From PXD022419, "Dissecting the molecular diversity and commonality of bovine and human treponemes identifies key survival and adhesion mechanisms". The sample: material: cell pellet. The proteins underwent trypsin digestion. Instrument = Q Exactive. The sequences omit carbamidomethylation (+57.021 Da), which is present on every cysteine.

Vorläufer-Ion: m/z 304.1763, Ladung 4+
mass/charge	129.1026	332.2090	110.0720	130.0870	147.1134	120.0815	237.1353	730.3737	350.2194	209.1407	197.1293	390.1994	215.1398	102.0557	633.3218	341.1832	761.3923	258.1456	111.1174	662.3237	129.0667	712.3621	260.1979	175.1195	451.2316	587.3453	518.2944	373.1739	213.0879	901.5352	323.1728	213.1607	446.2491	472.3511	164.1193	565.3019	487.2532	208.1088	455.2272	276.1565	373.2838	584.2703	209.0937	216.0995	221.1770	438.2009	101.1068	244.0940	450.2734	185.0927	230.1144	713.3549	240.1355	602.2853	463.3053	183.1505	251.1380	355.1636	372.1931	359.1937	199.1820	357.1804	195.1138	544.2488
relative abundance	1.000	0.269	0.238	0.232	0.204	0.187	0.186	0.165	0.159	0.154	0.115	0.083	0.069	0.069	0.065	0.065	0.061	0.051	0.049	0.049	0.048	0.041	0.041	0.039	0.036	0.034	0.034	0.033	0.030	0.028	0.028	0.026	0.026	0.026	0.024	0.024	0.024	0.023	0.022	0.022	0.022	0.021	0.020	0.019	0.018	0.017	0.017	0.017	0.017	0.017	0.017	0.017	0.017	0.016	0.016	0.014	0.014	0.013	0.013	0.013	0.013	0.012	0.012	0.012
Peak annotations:
| m/z | ion |
|---|---|
| 147.1134 | y1 |
| 276.1565 | y2 |
| 390.1994 | y3 |
| 518.2944 | y4 |
| 633.3218 | y5 |
| 730.3737 | y6 |
| 129.1026 | y1-H2O |
| 130.0870 | y1-NH3 |
| 258.1456 | y2-H2O |
| 372.1931 | y3-H2O |
| 373.1739 | y3-NH3 |
| 251.1380 | y4-NH3^2 |
| 712.3621 | y6-H2O |
| 713.3549 | y6-NH3 |
| 357.1804 | y6-NH3^2 |
| 215.1398 | a2 |
| 341.1832 | internal KPD |
| 455.2272 | internal PDKN |
| 584.2703 | internal PDKNE |
| 101.1068 | Imm-K |
| 102.0557 | Imm-E |
Candidates: {"IEIKPDKNEK": "very strong, 99%"}
Share of listed intensity explained: 50% | Bond coverage: 6 of 9 | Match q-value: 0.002 | Precursor neutral mass: 1212.676 Da | Order taken from the database: I1-K4